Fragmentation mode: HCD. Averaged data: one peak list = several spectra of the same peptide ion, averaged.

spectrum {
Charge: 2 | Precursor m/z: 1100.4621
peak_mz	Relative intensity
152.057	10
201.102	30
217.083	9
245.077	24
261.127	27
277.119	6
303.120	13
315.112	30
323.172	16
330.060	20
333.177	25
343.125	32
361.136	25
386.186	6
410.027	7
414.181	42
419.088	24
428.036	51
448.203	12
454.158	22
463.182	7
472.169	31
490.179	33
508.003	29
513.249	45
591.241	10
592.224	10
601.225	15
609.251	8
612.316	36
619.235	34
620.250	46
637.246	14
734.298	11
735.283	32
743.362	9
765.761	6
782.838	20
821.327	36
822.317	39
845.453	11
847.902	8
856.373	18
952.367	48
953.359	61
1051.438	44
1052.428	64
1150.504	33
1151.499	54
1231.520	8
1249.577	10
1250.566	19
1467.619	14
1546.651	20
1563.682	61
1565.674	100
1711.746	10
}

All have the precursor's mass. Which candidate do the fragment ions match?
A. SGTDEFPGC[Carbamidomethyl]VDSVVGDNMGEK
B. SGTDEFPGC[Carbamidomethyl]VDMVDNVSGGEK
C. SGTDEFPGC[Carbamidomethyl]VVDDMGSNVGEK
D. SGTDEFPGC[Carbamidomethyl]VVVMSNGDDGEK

Answer: D (SGTDEFPGC[Carbamidomethyl]VVVMSNGDDGEK).

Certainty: almost certain, 99%
Matched peaks:
315.112: PGC[Carbamidomethyl] internal
333.177: y3
343.125: b4-H2O
361.136: b4
414.181: PGC[Carbamidomethyl]V internal
448.203: y4
472.169: b5-H2O
490.179: b5
513.249: PGC[Carbamidomethyl]VV internal
609.251: a6
612.316: PGC[Carbamidomethyl]VVV internal
619.235: b6-H2O
620.250: y6
637.246: b6
734.298: b7
821.327: y8
952.367: y9
1051.438: y10
1150.504: y11
1249.577: y12
1546.651: y15-NH3
1563.682: y15